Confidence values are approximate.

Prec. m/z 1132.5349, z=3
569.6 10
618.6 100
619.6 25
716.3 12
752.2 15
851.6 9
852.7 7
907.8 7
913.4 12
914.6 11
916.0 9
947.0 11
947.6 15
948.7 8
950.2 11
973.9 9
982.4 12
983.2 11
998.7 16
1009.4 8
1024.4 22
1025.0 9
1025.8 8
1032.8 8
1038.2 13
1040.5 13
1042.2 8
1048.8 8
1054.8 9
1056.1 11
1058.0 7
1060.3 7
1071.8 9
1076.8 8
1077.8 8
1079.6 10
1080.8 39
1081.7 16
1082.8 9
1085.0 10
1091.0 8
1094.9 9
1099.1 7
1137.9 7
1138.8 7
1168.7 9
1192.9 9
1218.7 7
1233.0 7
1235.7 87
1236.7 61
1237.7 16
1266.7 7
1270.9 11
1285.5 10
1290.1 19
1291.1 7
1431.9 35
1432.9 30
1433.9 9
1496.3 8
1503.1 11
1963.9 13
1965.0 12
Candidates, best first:
1. LTDPKEDPIY(ph)DEPEGLAPVPPQGLY(ph)DLPR picked at isotope +1 - 0.85
Mods: phosphorylation on Y10 and phosphorylation on Y25
Chemical formula: C147H226N34O54P2
Calculated mass: 3393.5459 Da
Intensity explained: 50%
Backbone bonds with an ion: 7 of 28
Protein: Docking protein 1 (DOK1, Q99704)
Residues: 353-381
Species: Homo sapiens
Order taken from the database: T2-I9, Y10-E12, P13-L16, P18-V19, P20-Q22, G23-R29
Fragment annotation: y10++ 618.6, y13++ 752.2, y7 913.4, b16++ 947.0, y17++ 950.2, b17++ 982.4, b9 1009.4, b19++ 1080.8, y28+++ 1094.9, b21-H2O++ 1168.7, y10-NH3 1218.7, b22-H2O++ 1233.0, y10 1235.7, y10 isotope 1236.7, y12 1431.9, y12 isotope 1432.9, b17 1963.9, b17 isotope 1965.0

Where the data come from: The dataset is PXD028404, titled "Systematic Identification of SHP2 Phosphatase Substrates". The sample was obtained from Homo sapiens. Sample conditions: strain: HEK293 SHP2 knockout; material: cells; genotype: SHP2 C459S/D425A substrate-trapping mutant; treatment: EGF. Cleavage enzyme: trypsin. Precursors were fragmented using CID; instrument: LTQ Orbitrap Velos. Expect fragment mass errors of up to 0.5 m/z.